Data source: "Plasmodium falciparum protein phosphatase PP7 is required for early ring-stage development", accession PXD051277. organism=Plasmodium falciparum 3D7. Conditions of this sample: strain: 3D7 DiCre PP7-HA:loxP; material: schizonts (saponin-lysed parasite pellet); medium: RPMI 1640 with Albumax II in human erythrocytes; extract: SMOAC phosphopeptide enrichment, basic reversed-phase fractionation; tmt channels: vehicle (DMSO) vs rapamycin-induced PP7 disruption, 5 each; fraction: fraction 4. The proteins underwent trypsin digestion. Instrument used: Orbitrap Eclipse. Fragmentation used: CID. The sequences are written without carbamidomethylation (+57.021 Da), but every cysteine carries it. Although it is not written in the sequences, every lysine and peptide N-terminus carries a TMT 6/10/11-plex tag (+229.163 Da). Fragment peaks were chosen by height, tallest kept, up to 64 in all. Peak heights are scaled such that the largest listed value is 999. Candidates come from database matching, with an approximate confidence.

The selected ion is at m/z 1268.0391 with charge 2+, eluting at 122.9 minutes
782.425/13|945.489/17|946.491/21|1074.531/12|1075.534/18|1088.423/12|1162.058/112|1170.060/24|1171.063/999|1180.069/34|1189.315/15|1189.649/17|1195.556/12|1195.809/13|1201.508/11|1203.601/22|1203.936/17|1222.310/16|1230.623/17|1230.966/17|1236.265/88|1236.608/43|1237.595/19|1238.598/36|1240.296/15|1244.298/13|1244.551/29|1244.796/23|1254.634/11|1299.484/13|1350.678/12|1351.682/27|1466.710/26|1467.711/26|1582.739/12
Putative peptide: YVS(ph)S(ph)EDDIYEYNEYK
Conf.: probable, 90%
Formula: C102[13C]8H159N19[15N]2O43P2 | Precursor error: +2.0 ppm | Bond coverage: 5 of 14 | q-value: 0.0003 | Protein: Intron-binding protein aquarius, putative (PF3D7_1352700, Q8IDH3) | Taxon: Plasmodium falciparum | Neutral mass: 2534.064 Da | Stretches of unproven order: Y1-D7, N12-K15
Labelled peaks:
782.425/13 y4|945.489/17 y5|946.491/21 unknown|1074.531/12 y6|1075.534/18 unknown|1088.423/12 unknown|1162.058/112 unknown|1170.060/24 unknown|1171.063/999 unknown|1180.069/34 unknown|1189.315/15 unknown|1189.649/17 unknown|1195.556/12 unknown|1195.809/13 unknown|1201.508/11 unknown|1203.601/22 unknown|1203.936/17 unknown|1222.310/16 unknown|1230.623/17 unknown|1230.966/17 unknown|1236.265/88 unknown|1236.608/43 unknown|1237.595/19 y7|1238.598/36 unknown|1240.296/15 unknown|1244.298/13 unknown|1244.551/29 unknown|1244.796/23 unknown|1254.634/11 unknown|1299.484/13 unknown|1350.678/12 y8|1351.682/27 unknown|1466.710/26 unknown|1467.711/26 unknown|1582.739/12 unknown